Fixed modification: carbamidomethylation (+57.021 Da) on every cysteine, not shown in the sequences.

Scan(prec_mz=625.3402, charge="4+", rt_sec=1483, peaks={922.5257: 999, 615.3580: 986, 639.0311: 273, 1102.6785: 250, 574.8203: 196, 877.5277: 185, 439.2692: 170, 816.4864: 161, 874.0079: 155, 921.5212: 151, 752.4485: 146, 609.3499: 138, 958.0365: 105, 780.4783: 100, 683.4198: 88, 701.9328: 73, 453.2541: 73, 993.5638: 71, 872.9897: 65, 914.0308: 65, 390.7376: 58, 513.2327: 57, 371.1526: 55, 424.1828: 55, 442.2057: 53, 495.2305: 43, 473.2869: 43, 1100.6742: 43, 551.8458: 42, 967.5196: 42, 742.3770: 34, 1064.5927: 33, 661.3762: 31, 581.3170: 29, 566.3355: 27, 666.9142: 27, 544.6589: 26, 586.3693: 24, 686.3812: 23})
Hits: {"DSPAAAAAPDGATATKPKPPPIGP(+15.99)KR": "70%"}
Precursor neutral mass: 2497.332 Da
Annotation:
y4+: 473.2869
y5+: 586.3693
y6+: 683.4198
y7+: 780.4783
y7++: 390.7376
y8+: 877.5277
y8++: 439.2692
y10+: 1102.6785
y10++: 551.8458
y13++: 701.9328
y14++: 752.4485
y16++: 816.4864
y16+++: 544.6589
y17++: 874.0079
y18++: 922.5257
y18+++: 615.3580
y19++: 958.0365
y19+++: 639.0311
y20++: 993.5638
y21+++: 686.3812
y22++: 1064.5927
b4+: 371.1526
b6+: 513.2327
b5-H2O+: 424.1828

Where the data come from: Organism: Arabidopsis thaliana. The sample: strain: Col-0; time: 2.5 weeks growth; medium: soil, 16 hour photoperiod. Digest: trypsin. Instrument used: Q Exactive.